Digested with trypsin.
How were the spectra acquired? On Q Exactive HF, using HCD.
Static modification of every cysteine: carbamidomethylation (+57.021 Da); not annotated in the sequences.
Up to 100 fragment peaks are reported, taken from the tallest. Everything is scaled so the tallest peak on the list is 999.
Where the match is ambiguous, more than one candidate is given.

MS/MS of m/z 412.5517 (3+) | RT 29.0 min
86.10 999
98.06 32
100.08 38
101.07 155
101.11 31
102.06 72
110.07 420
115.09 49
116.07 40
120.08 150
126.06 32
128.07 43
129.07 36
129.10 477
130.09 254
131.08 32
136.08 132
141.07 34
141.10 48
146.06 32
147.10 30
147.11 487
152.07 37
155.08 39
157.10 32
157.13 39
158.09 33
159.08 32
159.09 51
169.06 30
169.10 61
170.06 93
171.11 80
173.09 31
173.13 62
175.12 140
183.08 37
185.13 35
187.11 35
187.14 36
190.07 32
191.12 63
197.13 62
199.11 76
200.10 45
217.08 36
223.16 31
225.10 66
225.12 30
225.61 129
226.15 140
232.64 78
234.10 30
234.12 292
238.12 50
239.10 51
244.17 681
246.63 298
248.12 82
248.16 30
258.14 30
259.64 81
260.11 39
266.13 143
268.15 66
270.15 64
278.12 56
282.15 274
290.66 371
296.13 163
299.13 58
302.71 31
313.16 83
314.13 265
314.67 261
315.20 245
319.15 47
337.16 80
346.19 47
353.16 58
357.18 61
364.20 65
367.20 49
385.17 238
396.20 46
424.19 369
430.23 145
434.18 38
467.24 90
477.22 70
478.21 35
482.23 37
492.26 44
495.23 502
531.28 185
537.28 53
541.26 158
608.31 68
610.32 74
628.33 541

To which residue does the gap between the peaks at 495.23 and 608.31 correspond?
The residue mass of leucine or isoleucine (L/I) is 113.08, which matches the gap of 113.08.

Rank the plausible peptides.
ASHQALPTDAPK (high, 99%)

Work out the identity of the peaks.
imm. L/I	86.10
imm. Q	101.07
imm. K	101.11
imm. H	110.07
y1-H2O	129.10
y1-NH3	130.09
a2	131.08
b2-H2O	141.07
internal-AP-CO	141.10
y1	147.11
internal-AL-CO	157.13
b2	159.08
internal-AP	169.10
internal-AL	185.13
internal-QA	200.10
internal-TD	217.08
internal-SH	225.10
y2-H2O	226.15
y2	244.17
b5++	248.12
internal-HQ	266.13
b3-H2O	278.12
internal-PTD	314.13
y6++	314.67
y3	315.20
internal-HQA	337.16
internal-SHQ	353.16
internal-PTDA	385.17
a4	396.20
b4	424.19
y4	430.23
a5	467.24
b5-H2O	477.22
b5-NH3	478.21
internal-PTDAP	482.23
b5	495.23
y5	531.28
b6	608.31
y6-H2O	610.32
y6	628.33

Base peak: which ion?
m/z 86.10 is labelled imm. L/I, which refers to the immonium ion of leucine or isoleucine.

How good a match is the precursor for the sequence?
The computed m/z is 412.5508; the error is therefore +2.2 ppm.

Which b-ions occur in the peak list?
b2, b4, b5 and b6.